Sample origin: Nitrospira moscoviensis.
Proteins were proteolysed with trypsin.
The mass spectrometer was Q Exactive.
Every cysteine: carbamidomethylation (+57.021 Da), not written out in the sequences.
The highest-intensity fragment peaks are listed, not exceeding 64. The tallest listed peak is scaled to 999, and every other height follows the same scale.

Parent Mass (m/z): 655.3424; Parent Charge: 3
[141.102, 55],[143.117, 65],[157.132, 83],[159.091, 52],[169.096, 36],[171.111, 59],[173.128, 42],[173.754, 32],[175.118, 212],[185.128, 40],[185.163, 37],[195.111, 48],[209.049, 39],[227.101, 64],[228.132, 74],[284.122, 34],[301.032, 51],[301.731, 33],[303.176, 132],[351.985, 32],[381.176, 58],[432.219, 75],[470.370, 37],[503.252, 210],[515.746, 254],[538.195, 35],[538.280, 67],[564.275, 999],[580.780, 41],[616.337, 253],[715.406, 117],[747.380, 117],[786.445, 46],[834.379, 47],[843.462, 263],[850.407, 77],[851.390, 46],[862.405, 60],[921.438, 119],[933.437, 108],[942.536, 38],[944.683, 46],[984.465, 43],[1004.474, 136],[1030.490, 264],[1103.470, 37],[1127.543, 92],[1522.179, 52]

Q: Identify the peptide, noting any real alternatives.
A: AVALHDADGATVGAVLAEQR
Confidence: 0.99

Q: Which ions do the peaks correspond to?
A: 175.118 y1, 303.176 y2, 432.219 y3, 503.252 y4, 616.337 y5, 715.406 y6, 786.445 y7, 843.462 y8, 942.536 y9, 171.111 b2, 850.407 b9, 921.438 b10, 1004.474 b11-H2O, 580.780 b13-H2O++, 143.117 a2, 228.132 internal VGA
Further peaks fit a co-eluting peptide: IAPPADWTAVDR [z=2] - 185.128 b2, 862.405 y7, 933.437 y8, 1030.490 y9, 1127.543 y10